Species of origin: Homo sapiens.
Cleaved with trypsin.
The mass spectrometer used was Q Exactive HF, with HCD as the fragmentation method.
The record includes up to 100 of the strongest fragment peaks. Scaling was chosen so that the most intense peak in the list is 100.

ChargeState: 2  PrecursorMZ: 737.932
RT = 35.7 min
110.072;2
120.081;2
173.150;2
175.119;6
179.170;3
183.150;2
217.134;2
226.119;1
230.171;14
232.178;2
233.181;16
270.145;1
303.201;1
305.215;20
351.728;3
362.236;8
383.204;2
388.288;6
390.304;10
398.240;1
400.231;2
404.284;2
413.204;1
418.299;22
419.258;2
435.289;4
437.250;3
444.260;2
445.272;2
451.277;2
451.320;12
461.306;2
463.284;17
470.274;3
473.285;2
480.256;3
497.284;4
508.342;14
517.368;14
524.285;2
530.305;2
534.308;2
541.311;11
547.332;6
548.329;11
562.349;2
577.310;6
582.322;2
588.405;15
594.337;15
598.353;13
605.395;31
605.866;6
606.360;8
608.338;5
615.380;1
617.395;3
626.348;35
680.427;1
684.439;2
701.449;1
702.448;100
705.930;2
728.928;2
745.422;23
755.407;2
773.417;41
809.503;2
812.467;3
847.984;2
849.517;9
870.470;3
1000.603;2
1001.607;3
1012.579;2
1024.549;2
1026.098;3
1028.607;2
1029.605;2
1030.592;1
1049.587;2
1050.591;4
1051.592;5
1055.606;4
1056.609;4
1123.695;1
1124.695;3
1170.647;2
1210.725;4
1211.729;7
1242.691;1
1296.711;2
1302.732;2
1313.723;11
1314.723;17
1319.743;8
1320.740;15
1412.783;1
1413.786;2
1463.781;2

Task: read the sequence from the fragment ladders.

Since the precursor at m/z 737.932 has charge 2+, its neutral mass is 1473.849 Da.

y series, read from the C-terminus, beginning at water plus a proton (19.018):
y1 451.320: +432.302 = K(+304.21)
y2 508.342: +57.022 = G
y3 605.395: +97.053 = P
y4 702.448: +97.053 = P
y5 849.517: +147.069 = F
y6 1012.579: +163.062 = Y
MH+ - last y ion: 462.28 = a gap that fits A + S, or G + T, after taking off the terminal +304.21 (order open)

b ladder from the N-terminus, baseline proton = 1.007:
b1 362.236: +361.229 = G with the terminal +304.21
b2 463.284: +101.048 = T
b3 626.348: +163.064 = Y
b4 773.417: +147.069 = F
b5 870.470: +97.053 = P
b7 1024.549: +154.079 = a gap that fits G + P (order open)
What is left from the last b ion to MH+ less water: 432.30 = K(+304.21)

Matched to [+304.2071]-GTYFPPGK[+304.2071], 1473.848 Da calc.

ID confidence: 99%
Annotation:
y1	451.320
y2	508.342
y3	605.395
y4	702.448
y4^2	351.728
y5	849.517
y6	1012.579
b1	362.236
b2	463.284
b3	626.348
b4	773.417
b5	870.470
b7	1024.549
y4-H2O	684.439
b2-H2O	445.272
b3-H2O	608.338
b4-H2O	755.407
a2	435.289
a3	598.353
a4	745.422
precursor-H2O^2	728.928
Imm-F	120.081
cleaved tag	305.215